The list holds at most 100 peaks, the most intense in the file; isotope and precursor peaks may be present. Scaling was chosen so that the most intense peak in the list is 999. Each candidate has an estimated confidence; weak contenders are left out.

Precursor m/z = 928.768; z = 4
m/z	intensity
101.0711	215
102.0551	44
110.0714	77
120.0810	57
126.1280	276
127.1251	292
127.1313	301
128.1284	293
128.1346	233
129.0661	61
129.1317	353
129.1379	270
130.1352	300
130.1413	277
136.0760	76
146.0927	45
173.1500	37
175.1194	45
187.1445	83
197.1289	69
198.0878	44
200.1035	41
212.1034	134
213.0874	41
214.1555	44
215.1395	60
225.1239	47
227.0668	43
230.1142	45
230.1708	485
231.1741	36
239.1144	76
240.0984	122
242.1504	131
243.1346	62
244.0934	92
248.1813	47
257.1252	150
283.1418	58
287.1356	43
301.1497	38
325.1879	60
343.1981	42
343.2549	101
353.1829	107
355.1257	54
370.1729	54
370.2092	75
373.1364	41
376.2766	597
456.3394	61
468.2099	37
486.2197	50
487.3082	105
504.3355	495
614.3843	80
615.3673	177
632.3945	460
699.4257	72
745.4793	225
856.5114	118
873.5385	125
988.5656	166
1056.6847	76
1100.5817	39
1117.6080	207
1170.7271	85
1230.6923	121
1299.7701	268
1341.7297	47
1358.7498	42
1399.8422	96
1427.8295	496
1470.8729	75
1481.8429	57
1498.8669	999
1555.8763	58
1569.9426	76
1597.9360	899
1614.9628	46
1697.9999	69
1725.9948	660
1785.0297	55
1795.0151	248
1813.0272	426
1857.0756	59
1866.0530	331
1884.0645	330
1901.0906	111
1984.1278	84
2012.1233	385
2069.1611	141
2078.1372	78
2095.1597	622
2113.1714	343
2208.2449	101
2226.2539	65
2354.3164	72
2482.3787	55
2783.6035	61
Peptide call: (tmt)-LLQDK(tmt)NEQAVQSAQTIQQLEDQLQQK(tmt)
ID confidence: 99%
Modifications: a TMT 6/10/11-plex tag on the N-terminus, a TMT 6/10/11-plex tag on K5 and a TMT 6/10/11-plex tag on K26 | Molecular formula: C151[13C]12H274N41[15N]3O53 | Calculated mass: 3711.0412 Da | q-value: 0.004 | Protein's organism: Homo sapiens
Fragment matches: 376.2766 is y1; 504.3355 is y2; 632.3945 is y3; 745.4793 is y4; 873.5385 is y5; 988.5656 is y6; 1117.6080 is y7; 1230.6923 is y8; 1358.7498 is y9; 343.2549 is b1; 456.3394 is b2; 699.4257 is b4; 1056.6847 is b5; 1170.7271 is b6; 1299.7701 is b7; 1427.8295 is b8; 1498.8669 is b9; 1597.9360 is b10; 1725.9948 is b11; 1813.0272 is b12; 1884.0645 is b13; 2012.1233 is b14; 2113.1714 is b15; 2226.2539 is b16; 2354.3164 is b17; 2482.3787 is b18; 487.3082 is y2-NH3; 614.3843 is y3-H2O; 615.3673 is y3-NH3; 856.5114 is y5-NH3; 1100.5817 is y7-NH3; 1341.7297 is y9-NH3; 1481.8429 is b9-NH3; 1795.0151 is b12-H2O; 1866.0530 is b13-H2O; 2095.1597 is b15-H2O; 2208.2449 is b16-H2O; 1399.8422 is a8; 1470.8729 is a9; 1569.9426 is a10; 1697.9999 is a11; 1785.0297 is a12; 1984.1278 is a14; 187.1445 is int. TI-CO; 197.1289 is int. TI-H2O; 200.1035 is int. QA; 212.1034 is int. QT-H2O; 214.1555 is int. LQ-CO; 215.1395 is int. TI; 225.1239 is int. LE-H2O; 230.1142 is int. QT; 242.1504 is int. LQ; 243.1346 is int. LE; 244.0934 is int. QD; 257.1252 is int. QQ; 283.1418 is int. AQT-H2O; 287.1356 is int. QSA; 301.1497 is int. AQT; 325.1879 is int. QTI-H2O; 343.1981 is int. QTI; 355.1257 is int. EDQ-H2O; 370.2092 is int. IQQ; 373.1364 is int. EDQ; 486.2197 is int. QLED; 101.0711 is Imm-Q; 102.0551 is Imm-E; 230.1708 is whole tag; 126.1280 is reporter; 127.1251 is reporter; 127.1313 is reporter; 128.1284 is reporter; 128.1346 is reporter; 129.1317 is reporter; 129.1379 is reporter; 130.1352 is reporter; 130.1413 is reporter; 231.1741 is whole tag M+1

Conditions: Derived from Homo sapiens. The sample: strain: iPSC line with NKX2-1 GFP and SFTPC tdTomato reporters; material: iPSC-derived alveolar epithelial type 2 cells; genotype: doxycycline-inducible KRAS G12D in AAVS1; extract: whole proteome; tmt mix: doxycycline vs vehicle. Peptides were generated by digestion with trypsin. MS instrument: Q Exactive HF-X. Multiply charged fragments may be listed at their singly charged m/z, since the data were charge-deconvoluted.